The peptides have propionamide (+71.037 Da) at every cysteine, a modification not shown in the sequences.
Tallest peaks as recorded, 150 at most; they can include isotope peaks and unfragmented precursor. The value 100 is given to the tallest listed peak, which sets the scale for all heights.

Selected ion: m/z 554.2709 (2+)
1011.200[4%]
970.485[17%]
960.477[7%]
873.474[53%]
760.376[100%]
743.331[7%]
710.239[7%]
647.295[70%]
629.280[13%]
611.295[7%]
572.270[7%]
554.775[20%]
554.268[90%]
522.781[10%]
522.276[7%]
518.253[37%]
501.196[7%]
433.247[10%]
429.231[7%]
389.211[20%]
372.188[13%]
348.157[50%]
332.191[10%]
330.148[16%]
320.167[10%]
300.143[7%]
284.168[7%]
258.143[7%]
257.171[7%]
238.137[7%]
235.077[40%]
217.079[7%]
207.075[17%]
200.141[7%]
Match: M[Oxidation]SLIEEGGQK (0.99)
PTMs: oxidation on M1
Formula: C45H78N12O18S
Mass error: -0.5 ppm
Share of listed intensity explained: 73%
Backbone bonds with an ion: 6 of 9
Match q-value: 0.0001
Residues whose order the peaks leave open: M1-S2, G8-K10
Marked peaks:
ion	m/z
y3 +GQK	332.19
y4 +G	389.21
y5 +E	518.25
y6 +E	647.30
y7 +I	760.38
b2 +M[Oxidation]S	235.08
b3 +L	348.16
y2-NH3	258.14
y4-NH3	372.19
y6-H2O	629.28
b3-H2O	330.15
b5-H2O	572.27
a2	207.08
prec^2	554.27
prec^2+i	554.78

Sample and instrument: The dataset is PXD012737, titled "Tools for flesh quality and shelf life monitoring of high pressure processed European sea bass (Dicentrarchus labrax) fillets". organism=Dicentrarchus labrax. Conditions of this sample: run type: pooled QC. Enzyme: trypsin. Acquisition was done on TripleTOF 5600.